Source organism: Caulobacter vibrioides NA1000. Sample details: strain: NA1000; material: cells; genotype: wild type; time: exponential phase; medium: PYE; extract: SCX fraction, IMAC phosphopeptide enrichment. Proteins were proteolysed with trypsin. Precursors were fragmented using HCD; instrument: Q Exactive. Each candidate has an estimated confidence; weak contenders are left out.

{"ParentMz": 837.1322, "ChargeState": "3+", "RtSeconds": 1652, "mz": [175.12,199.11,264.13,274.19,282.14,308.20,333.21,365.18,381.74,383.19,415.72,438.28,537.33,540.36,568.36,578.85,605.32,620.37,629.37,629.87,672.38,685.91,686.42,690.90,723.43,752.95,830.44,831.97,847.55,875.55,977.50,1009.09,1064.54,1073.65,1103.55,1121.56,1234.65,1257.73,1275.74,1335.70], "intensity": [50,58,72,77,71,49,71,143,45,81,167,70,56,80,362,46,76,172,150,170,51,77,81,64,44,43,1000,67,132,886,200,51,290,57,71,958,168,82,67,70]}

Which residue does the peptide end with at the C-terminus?
R, that is, arginine.

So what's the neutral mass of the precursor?
By the relation M = (m/z − 1.00728) × 3, M is 2508.375 Da.

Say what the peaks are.
175.12 y1 +R, 274.19 y2 +V, 605.32 y5 +TTE, 830.44 y7 +PQ, 415.72 y7++, 977.50 y8 +F, 1064.54 y9 +S, 1121.56 y10 +G, 1234.65 y11 +I, 1335.70 y12 +T, 568.36 b5, 333.21 b6++ +P, 381.74 b7++ +P, 875.55 b8 +L, 438.28 b8++, 1073.65 b10 +PT, 537.33 b10++, 1275.74 b12 +TT, 723.43 b14++ +IG, 1103.55 y10-H2O, 578.85 b11-H2O++, 1257.73 b12-H2O, 629.37 b12-H2O++, 685.91 b13-H2O++, 831.97 b16-NH3++, 540.36 a5, 847.55 a8, 199.11 int. PT, 308.20 int. LPP, 629.87 b12-H2O++ iso1, 686.42 b13-H2O++ iso1

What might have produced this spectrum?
{"ARLNLPPLPTTTIGSFPQTTEVR": "99%"}

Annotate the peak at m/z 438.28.
The ion at m/z 438.28 is b8++, corresponding to the first 8 residues (ARLNLPPL), charge 2+.

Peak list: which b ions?
b5, b6, b7, b8, b10, b12 and b14.

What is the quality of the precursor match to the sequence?
The theoretical value, m/z 837.1306, yields a relative error of +1.9 ppm.